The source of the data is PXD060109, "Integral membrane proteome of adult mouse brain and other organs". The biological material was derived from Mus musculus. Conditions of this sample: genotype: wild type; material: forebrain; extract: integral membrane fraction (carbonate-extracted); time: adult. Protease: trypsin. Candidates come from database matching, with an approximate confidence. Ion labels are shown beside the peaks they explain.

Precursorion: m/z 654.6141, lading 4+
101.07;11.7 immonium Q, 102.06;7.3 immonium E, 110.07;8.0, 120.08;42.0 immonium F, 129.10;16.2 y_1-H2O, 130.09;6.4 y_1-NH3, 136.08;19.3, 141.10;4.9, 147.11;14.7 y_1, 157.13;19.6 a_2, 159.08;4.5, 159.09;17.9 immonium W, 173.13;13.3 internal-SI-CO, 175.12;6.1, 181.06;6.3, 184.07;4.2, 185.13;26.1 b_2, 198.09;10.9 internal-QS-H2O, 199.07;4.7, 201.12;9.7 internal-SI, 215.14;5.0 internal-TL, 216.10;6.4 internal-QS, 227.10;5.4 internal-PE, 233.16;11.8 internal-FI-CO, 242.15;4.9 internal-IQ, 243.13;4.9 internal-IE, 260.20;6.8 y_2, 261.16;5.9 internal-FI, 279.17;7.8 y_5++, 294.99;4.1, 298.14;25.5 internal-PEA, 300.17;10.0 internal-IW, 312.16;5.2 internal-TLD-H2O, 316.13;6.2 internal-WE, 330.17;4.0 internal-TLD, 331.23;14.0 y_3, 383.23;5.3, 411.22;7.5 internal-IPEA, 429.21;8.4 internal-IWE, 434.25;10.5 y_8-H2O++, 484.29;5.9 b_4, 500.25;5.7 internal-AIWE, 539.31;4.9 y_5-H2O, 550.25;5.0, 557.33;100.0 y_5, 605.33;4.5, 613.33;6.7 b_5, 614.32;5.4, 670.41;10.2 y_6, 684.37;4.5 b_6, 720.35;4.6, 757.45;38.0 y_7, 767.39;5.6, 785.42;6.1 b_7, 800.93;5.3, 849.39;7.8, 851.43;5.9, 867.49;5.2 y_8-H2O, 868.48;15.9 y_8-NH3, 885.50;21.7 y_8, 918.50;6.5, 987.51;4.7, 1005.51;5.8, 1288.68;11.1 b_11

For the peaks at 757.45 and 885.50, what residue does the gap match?
A residue mass of 128.06, that of glutamine (Q), matches the observed gap of 128.05.

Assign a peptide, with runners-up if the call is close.
LAIWEATLDKFIESIQSIPEALK 0.99

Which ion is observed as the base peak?
Peak at m/z 557.33, assigned y_5: the last 5 residues (PEALK), charge 1+.

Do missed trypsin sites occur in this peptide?
The enzyme failed to cut after K10, giving a count of 1.

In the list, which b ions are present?
b2, b4, b5, b6, b7 and b11.

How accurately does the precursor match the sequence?
The deviation from the calculated m/z of 654.6137 is +0.6 ppm.